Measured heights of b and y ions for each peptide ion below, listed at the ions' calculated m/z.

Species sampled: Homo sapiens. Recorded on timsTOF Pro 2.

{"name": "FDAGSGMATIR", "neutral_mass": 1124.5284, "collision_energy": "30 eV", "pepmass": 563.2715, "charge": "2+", "mz_values": [648.350,863.440,263.103,735.382,460.288,978.467,389.251,591.328,792.403,334.140,288.203], "intensity_values": [999,974,849,682,558,450,400,366,341,258,200], "ion": ["y6","y9","b2","y7","y4","y10","y3","y5","y8","b3","y2"]}

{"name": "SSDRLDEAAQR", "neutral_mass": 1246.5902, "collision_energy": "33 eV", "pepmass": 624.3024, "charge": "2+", "mz_values": [445.252,674.310,802.405,446.199,1073.486,374.215,574.294,689.321,803.353], "intensity_values": [999,845,661,400,369,323,323,323,169], "ion": ["y4","b6","y7","b4","b10","y3","y5","y6","b7"]}

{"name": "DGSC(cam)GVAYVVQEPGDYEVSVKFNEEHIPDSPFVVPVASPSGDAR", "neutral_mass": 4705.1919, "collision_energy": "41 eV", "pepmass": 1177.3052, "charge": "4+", "mz_values": [528.278,956.480,810.309,576.208,1136.504,1265.547,1697.849,478.743,602.289,647.245,760.358,1008.445], "intensity_values": [999,362,241,215,215,181,95,86,86,86,86,86], "ion": ["y11(2+)","y10","b8","b6","b11","b12","y17","y10(2+)","y6","b7","y8","b10"]}

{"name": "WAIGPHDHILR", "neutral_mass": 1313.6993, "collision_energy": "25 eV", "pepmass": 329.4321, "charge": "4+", "mz_values": [653.373,444.246,538.346,288.203,401.287], "intensity_values": [999,719,648,614,210], "ion": ["y5","y7(2+)","y4","y2","y3"]}

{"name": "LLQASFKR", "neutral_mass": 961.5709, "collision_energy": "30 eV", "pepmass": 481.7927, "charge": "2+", "mz_values": [736.410,608.352,450.282,849.494,537.314], "intensity_values": [999,658,422,300,187], "ion": ["y6","y5","y3","y7","y4"]}

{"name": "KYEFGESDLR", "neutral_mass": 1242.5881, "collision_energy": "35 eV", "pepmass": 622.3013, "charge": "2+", "mz_values": [288.203,1115.500,676.326,823.394,952.437,619.305,292.166,490.262,403.230,754.341,956.400,421.208,625.298,568.277], "intensity_values": [999,534,497,451,311,293,279,279,172,139,112,56,56,51], "ion": ["y2","y9","y6","y7","y8","y5","b2","y4","y3","b6","b8","b3","b5","b4"]}

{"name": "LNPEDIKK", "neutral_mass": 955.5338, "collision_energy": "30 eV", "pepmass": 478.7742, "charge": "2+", "mz_values": [729.414,503.319,275.208,388.292,632.361,843.457,569.257], "intensity_values": [999,543,524,343,289,264,49], "ion": ["y6","y4","y2","y3","y5","y7","b5"]}

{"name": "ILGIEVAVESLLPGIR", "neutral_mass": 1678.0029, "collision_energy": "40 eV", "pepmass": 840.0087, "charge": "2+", "mz_values": [555.361,284.197,884.520,1282.737,1153.694,526.324,983.588,668.445,397.281,625.392,1011.572,345.224,1452.842,1054.625,442.277,755.477], "intensity_values": [999,847,734,708,632,607,544,531,329,329,303,177,164,139,126,126], "ion": ["y5","b3","y8","y12","y11","b5","y9","y6","b4","b6","b10","y3","y14","y10","y4","y7"]}

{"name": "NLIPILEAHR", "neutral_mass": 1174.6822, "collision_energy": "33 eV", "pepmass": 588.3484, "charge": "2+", "mz_values": [835.478,341.218,625.342,948.562,228.134,383.215,738.426,512.258], "intensity_values": [999,588,556,500,314,185,185,137], "ion": ["y7","b3","y5","y8","b2","y3","y6","y4"]}

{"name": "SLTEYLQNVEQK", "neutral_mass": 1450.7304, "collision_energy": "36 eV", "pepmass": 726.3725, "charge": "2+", "mz_values": [745.384,431.214,617.325,858.468,1021.531,404.214,1150.574,275.171,503.282,594.277,1177.573,1251.622], "intensity_values": [999,908,818,649,610,545,519,506,480,441,363,169], "ion": ["y6","b4","y5","y7","y8","y3","y9","y2","y4","b5","b10","y10"]}

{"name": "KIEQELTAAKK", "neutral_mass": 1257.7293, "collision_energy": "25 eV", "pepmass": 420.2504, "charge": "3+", "mz_values": [518.330,346.245,628.330,499.287,417.282], "intensity_values": [999,723,539,276,263], "ion": ["y5","y3","b5","b4","y4"]}

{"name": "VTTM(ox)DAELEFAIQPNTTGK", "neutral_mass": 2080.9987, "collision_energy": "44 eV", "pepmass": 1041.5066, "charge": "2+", "mz_values": [617.325,745.384,305.182,858.468,1205.616,201.123,635.271,929.505,1224.545,1006.440,406.230,1337.629,1076.573,877.397,764.313,564.233,1318.700,520.273,1447.743,302.171,1633.807,449.206,1465.688,1153.508,1676.784,1518.780], "intensity_values": [999,410,187,176,170,159,153,138,135,132,128,126,123,118,112,111,106,82,82,80,79,76,76,39,17,15], "ion": ["y6","y7","y3","y8","y11","b2","b6","y9","b11","b9","y4","b12","y10","b8","b7","b5","y12","y5","y13","b3","y15","b4","b13","b10","b15","y14"]}

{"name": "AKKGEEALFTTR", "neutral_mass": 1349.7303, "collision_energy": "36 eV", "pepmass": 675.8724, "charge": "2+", "mz_values": [524.283,643.341,837.446,1023.511,377.214,966.489,1151.605,637.367,708.404,514.298], "intensity_values": [999,752,732,732,534,485,435,237,237,228], "ion": ["y4","b6","y7","y9","y3","y8","y10","y5","y6","b5"]}

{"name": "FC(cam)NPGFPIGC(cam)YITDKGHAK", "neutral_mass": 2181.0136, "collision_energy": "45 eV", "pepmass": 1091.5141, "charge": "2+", "mz_values": [723.292,1249.599,422.149,412.230,655.352,308.106,1459.736,1642.703,1150.481], "intensity_values": [999,333,166,145,94,80,80,80,72], "ion": ["b6","y11","b3","y4","y6","b2","y13","b14","b10"]}